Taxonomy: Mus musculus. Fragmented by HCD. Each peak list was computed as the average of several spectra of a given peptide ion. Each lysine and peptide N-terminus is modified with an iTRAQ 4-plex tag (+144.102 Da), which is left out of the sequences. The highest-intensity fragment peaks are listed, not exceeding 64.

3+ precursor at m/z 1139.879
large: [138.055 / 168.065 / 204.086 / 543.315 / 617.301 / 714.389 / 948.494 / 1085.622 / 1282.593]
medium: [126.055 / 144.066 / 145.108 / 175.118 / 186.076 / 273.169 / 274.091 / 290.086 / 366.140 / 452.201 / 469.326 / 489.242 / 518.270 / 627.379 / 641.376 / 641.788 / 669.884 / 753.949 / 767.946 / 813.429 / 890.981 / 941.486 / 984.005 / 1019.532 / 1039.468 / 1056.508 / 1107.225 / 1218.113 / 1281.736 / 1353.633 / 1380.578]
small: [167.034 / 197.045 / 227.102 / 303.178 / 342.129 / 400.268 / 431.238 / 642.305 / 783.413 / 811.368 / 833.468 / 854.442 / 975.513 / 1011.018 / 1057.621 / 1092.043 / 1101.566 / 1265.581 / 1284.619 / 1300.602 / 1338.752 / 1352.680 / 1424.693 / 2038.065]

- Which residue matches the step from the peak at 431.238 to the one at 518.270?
  The distance between the peaks is 87.032, which fits the residue mass of serine (S), 87.032.

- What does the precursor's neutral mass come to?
  It comes to 3416.615 Da, via (m/z − 1.00728) × 3.

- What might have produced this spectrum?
  QSEQPVKPVGPVMDDAAPEDSAS[Phospho]PVSQQR
Reliability: firm
Not ruled out: none in contention

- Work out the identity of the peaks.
  whole tag: 145.108
y1: 175.118
int. PE: 227.102
b1: 273.169
y2: 303.178
int. PED: 342.129
y3: 431.238
int. PVK: 469.326
b3: 489.242
y4: 518.270
b7 2+: 543.315
b4: 617.301
b9 2+: 641.376
b10 2+: 669.884
y6: 714.389
b12 2+: 767.946
y7-H3PO4: 783.413
b6: 813.429
b13 2+: 833.468
y8-H3PO4: 854.442
b14 2+: 890.981
y9-H3PO4: 941.486
b15 2+: 948.494
b16-NH3 2+: 975.513
b16 2+: 984.005
b17-NH3 2+: 1011.018
b17 2+: 1019.532
y9: 1039.468
y10-H3PO4: 1056.508
a7: 1057.621
b7: 1085.622
parent-H3PO4 3+: 1107.225
b9: 1281.736
y12-H3PO4: 1282.593
b10: 1338.752
y13-H3PO4: 1353.633
y12: 1380.578
y14-H3PO4: 1424.693
b17: 2038.065

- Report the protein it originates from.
  TP53-binding protein 1 (Tp53bp1, P70399), residues 1074 to 1102.

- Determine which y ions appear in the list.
  y1, y2, y3, y4, y6, y9 and y12.

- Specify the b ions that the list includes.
  b1, b3, b4, b6, b7, b9, b10, b12, b13, b14, b15, b16 and b17.